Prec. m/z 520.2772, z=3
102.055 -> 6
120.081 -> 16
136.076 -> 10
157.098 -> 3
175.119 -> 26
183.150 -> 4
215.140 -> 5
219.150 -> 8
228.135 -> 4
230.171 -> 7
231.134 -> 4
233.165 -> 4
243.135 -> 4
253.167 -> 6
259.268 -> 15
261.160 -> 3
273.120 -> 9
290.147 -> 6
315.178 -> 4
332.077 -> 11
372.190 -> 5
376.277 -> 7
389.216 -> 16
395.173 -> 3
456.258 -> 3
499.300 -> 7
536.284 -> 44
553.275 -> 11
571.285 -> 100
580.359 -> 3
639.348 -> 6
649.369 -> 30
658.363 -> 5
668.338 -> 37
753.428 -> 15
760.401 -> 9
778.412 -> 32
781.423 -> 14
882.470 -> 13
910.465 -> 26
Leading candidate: IREGDPLEIFVDR, high
PTMs: none
Formula: C69H111N19O22
Theoretical neutral mass: 1557.8151 Da
Mass error: -3.4 ppm
Share of listed intensity explained: 81%
Bond coverage: 9 of 12
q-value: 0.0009
From protein: Stage V sporulation protein T (spoVT, P37554)
Order not fixed by the main ion series: I1-G4
Explained peaks:
102.055 -> 6 = immonium E
120.081 -> 16 = immonium F
136.076 -> 10 = none
157.098 -> 3 = none
175.119 -> 26 = y1
183.150 -> 4 = none
215.140 -> 5 = int LE-CO
219.150 -> 8 = none
228.135 -> 4 = none
230.171 -> 7 = none
231.134 -> 4 = none
233.165 -> 4 = int IF-CO
243.135 -> 4 = int LE
253.167 -> 6 = b2-NH3
259.268 -> 15 = none
261.160 -> 3 = int IF
273.120 -> 9 = y2-NH3
290.147 -> 6 = y2
315.178 -> 4 = none
332.077 -> 11 = none
372.190 -> 5 = y3-NH3
376.277 -> 7 = none
389.216 -> 16 = y3
395.173 -> 3 = none
456.258 -> 3 = b4
499.300 -> 7 = none
536.284 -> 44 = y4
553.275 -> 11 = b5-H2O
571.285 -> 100 = b5
580.359 -> 3 = none
639.348 -> 6 = none
649.369 -> 30 = y5
658.363 -> 5 = none
668.338 -> 37 = b6
753.428 -> 15 = a7
760.401 -> 9 = y6-H2O
778.412 -> 32 = y6
781.423 -> 14 = b7
882.470 -> 13 = a8
910.465 -> 26 = b8

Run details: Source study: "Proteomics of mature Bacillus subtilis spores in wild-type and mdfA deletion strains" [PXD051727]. In terms of species, the sample is from Bacillus subtilis PY79. Conditions of this sample: strain: PY79; material: mature spores; extract: high pH reversed-phase peptide fraction; fraction: 1. The proteins underwent trypsin digestion. These spectra were measured on Orbitrap Fusion.